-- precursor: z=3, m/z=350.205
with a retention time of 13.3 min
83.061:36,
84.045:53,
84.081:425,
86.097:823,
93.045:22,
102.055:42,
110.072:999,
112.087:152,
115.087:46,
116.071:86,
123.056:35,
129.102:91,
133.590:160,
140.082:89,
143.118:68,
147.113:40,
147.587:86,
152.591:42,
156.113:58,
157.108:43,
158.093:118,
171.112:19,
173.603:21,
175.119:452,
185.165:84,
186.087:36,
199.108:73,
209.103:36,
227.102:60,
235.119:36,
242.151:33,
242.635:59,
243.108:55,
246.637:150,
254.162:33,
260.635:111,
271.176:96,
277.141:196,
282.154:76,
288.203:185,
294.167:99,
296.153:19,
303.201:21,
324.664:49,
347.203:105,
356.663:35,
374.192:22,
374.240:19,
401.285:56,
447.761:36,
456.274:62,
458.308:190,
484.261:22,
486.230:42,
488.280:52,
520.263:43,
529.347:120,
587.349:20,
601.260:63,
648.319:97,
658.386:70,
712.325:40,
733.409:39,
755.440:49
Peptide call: HRPEAGLLR (0.99)
Molecular formula: C45H77N17O12
Precursor neutral mass: 1047.593 Da
Residues the ladder does not order: none
Identified fragments:
83.061:36 <unassigned>,
84.045:53 <imm(E-H2O)>,
84.081:425 <unassigned>,
86.097:823 <imm(L/I)>,
93.045:22 <unassigned>,
102.055:42 <imm(E)>,
110.072:999 <imm(H)>,
112.087:152 <imm(R-NH3)>,
115.087:46 <unassigned>,
116.071:86 <unassigned>,
123.056:35 <unassigned>,
129.102:91 <unassigned>,
133.590:160 <unassigned>,
140.082:89 <unassigned>,
143.118:68 <int(GL-CO)>,
147.113:40 <unassigned>,
147.587:86 <b2++>,
152.591:42 <unassigned>,
156.113:58 <unassigned>,
157.108:43 <y1-H2O>,
158.093:118 <y1-NH3>,
171.112:19 <int(GL)>,
173.603:21 <unassigned>,
175.119:452 <y1>,
185.165:84 <unassigned>,
186.087:36 <unassigned>,
199.108:73 <int(PE-CO)>,
209.103:36 <unassigned>,
227.102:60 <int(PE)>,
235.119:36 <unassigned>,
242.151:33 <int(AGL)>,
242.635:59 <unassigned>,
243.108:55 <unassigned>,
246.637:150 <unassigned>,
254.162:33 <int(RP)>,
260.635:111 <b4++>,
271.176:96 <y2-NH3>,
277.141:196 <b2-NH3>,
282.154:76 <unassigned>,
288.203:185 <y2>,
294.167:99 <b2>,
296.153:19 <b5++>,
303.201:21 <unassigned>,
324.664:49 <b6++>,
347.203:105 <unassigned>,
356.663:35 <unassigned>,
374.192:22 <b3-NH3>,
374.240:19 <unassigned>,
401.285:56 <y3>,
447.761:36 <y8-NH3++>,
456.274:62 <y8++>,
458.308:190 <y4>,
484.261:22 <unassigned>,
486.230:42 <unassigned>,
488.280:52 <unassigned>,
520.263:43 <b4>,
529.347:120 <y5>,
587.349:20 <unassigned>,
601.260:63 <unassigned>,
648.319:97 <b6>,
658.386:70 <y6>,
712.325:40 <unassigned>,
733.409:39 <unassigned>,
755.440:49 <y7>

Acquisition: The sample was obtained from Hyphomicrobium sp. MC8b. The peptides come from proteins digested with trypsin. Which instrument? Q Exactive HF.